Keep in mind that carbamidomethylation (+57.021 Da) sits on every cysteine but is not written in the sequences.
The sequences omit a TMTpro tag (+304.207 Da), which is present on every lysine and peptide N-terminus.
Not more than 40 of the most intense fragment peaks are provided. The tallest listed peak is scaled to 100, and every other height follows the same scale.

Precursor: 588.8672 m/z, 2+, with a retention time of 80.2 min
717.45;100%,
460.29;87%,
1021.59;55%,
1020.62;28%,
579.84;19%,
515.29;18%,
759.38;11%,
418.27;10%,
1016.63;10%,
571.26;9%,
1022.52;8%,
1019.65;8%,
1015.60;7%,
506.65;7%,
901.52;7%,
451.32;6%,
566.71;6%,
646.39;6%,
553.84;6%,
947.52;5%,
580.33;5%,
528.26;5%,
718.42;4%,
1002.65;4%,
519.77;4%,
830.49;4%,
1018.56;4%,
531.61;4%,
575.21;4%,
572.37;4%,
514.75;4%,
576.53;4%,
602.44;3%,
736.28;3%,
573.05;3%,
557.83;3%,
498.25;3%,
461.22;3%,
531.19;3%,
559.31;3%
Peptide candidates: {"LLADLATR": "90%"}
Elemental formula: C46[13C]7H94N12[15N]2O15 | Precursor mass error: -0.0 ppm | Measured neutral mass: 1175.720 Da
Fragment ions:
717.45;100% b4,
460.29;87% y4,
1021.59;55% ?,
1020.62;28% ?,
579.84;19% p-H2O^2,
515.29;18% ?,
759.38;11% y7,
418.27;10% b1,
1016.63;10% ?,
571.26;9% ?,
1022.52;8% ?,
1019.65;8% ?,
1015.60;7% ?,
506.65;7% ?,
901.52;7% b6,
451.32;6% ?,
566.71;6% ?,
646.39;6% y6,
553.84;6% ?,
947.52;5% ?,
580.33;5% ?,
528.26;5% ?,
718.42;4% b4 iso1,
1002.65;4% b7,
519.77;4% ?,
830.49;4% b5,
1018.56;4% ?,
531.61;4% ?,
575.21;4% ?,
572.37;4% ?,
514.75;4% ?,
576.53;4% ?,
602.44;3% b3,
736.28;3% ?,
573.05;3% ?,
557.83;3% ?,
498.25;3% ?,
461.22;3% y4 iso1,
531.19;3% ?,
559.31;3% ?

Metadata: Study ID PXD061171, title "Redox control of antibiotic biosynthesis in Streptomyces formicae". Derived from Streptomyces formicae. Conditions of this sample: material: whole-cell biomass; medium: SFM agar; time: 5 days growth. The peptides result from digestion with trypsin. Which instrument and fragmentation? Orbitrap Eclipse and CID. Fragment masses are of low resolution, good to about 0.5 m/z.